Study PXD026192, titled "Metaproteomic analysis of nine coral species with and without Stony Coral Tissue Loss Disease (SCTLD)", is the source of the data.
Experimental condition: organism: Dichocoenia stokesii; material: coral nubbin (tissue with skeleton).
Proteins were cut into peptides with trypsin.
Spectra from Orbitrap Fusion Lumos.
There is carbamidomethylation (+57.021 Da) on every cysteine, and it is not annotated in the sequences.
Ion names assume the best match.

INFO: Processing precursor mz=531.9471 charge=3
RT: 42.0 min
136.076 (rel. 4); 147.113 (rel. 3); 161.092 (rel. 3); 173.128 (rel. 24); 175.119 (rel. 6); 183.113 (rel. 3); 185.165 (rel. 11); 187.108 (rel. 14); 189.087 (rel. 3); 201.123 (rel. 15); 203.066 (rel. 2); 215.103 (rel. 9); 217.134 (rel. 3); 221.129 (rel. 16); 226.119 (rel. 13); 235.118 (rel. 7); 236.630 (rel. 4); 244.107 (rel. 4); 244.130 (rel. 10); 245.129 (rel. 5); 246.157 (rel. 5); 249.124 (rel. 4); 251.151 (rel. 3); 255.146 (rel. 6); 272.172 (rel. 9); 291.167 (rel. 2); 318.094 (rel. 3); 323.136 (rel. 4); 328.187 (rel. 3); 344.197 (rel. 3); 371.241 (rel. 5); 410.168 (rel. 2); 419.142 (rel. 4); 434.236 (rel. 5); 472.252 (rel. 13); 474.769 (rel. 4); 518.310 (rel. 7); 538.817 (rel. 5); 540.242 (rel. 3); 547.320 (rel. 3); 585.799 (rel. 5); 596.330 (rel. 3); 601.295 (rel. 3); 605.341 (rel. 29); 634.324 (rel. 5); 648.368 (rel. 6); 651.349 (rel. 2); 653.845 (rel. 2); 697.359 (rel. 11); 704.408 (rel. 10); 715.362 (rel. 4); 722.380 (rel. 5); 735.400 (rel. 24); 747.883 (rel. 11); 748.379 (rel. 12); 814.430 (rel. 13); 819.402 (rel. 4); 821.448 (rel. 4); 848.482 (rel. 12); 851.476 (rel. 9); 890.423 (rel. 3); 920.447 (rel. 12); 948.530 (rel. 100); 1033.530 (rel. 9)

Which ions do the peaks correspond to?
y_1 (175.119), y_2 (272.172), y_3 (371.241), y_4 (518.310), y_5 (605.341), y_6 (704.408), y_7 (851.476), y_8 (948.530), y_8^2 (474.769), y_9^2 (538.817), y_10^2 (596.330), y_11^2 (653.845), y_12^2 (697.359), y_13^2 (747.883), b_2 (201.123), b_8 (890.423), y_2-17 (255.146), y_6-17^2 (344.197), b_2-18 (183.113), a_2 (173.128), int(TS-28) (161.092), int(VS) (187.108), int(TS) (189.087), int(SD) (203.066), int(PF-28) (217.134), int(N(deam)K) (244.130), int(PF) (245.129), int(SDN(deam)) (318.094), int(TSDN(deam)) (419.142), y_13^2 iso1 (748.379)

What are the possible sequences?
1) VTSDN(deam)KPFVSFVPR (very strong)

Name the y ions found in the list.
y1, y2, y3, y4, y5, y6, y7, y8, y9, y10, y11, y12 and y13.